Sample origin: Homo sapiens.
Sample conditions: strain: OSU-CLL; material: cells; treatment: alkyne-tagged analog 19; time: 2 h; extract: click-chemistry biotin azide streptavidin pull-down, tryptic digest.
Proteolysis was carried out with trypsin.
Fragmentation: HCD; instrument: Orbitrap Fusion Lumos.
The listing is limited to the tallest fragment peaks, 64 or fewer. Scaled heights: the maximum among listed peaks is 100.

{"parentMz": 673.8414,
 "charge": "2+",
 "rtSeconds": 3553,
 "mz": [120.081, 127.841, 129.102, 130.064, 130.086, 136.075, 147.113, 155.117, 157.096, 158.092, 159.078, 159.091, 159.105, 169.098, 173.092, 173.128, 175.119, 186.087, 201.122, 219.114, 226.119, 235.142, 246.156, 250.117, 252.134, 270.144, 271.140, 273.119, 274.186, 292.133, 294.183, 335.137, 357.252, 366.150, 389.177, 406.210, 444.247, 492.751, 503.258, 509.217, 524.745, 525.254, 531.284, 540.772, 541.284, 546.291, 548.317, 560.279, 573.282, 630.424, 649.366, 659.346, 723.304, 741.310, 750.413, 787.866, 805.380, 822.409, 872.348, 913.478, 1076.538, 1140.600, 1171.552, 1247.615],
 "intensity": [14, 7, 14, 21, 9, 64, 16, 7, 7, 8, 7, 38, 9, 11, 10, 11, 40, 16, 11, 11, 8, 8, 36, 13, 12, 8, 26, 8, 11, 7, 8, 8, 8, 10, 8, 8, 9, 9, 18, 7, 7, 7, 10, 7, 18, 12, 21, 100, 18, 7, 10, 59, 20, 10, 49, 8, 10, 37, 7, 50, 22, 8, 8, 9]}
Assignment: VGNYYTTPIYR
Probability correct: 0.99
Other candidates: none
Theoretical neutral mass: 1345.6667 Da | Precursor mass error: +1.2 ppm | Intensity explained: 31% | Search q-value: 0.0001 | From protein: Probable splicing factor YJU2B (YJU2B, P13994) | Position in protein: 76-86 | Order taken from the database: P8-Y10
Ion assignments:
- y1, 175.119
- y4, 548.317
- y5, 649.366
- y6, 750.413
- y7, 913.478
- y8, 1076.538
- y10, 1247.615
- b2, 157.096
- b3, 271.140
- y1-NH3, 158.092
- a2, 129.102
- int GNY, 335.137
- immonium Y, 136.075